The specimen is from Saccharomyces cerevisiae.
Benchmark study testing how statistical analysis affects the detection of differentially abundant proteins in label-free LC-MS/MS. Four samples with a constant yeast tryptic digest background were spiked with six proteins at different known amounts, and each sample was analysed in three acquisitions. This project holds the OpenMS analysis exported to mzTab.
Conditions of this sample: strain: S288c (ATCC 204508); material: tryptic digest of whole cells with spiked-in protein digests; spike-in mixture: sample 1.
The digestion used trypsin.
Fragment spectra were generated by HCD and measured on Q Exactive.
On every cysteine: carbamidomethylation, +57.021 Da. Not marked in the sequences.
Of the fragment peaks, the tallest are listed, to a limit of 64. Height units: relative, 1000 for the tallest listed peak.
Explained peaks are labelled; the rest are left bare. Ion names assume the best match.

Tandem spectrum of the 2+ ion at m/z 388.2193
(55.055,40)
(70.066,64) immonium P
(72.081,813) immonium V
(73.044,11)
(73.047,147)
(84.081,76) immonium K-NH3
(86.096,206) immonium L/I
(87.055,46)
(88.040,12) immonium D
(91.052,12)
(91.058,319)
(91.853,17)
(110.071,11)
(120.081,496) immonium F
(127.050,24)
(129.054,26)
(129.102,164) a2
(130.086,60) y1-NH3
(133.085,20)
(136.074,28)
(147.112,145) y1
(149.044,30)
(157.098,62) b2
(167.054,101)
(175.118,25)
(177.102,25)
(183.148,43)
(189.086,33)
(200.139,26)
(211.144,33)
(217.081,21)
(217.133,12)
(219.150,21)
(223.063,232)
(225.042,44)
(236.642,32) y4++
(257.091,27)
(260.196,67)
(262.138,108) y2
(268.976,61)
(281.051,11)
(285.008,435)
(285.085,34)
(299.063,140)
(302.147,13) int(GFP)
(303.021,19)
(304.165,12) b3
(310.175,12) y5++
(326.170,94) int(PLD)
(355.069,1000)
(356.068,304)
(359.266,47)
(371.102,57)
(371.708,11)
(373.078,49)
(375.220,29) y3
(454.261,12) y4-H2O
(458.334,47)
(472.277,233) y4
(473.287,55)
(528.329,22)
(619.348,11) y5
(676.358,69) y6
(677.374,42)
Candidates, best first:
1. VGFPLDK | secure
Mass error: -4.6 ppm
Explained intensity: 42%
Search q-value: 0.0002
Taxon: Saccharomyces cerevisiae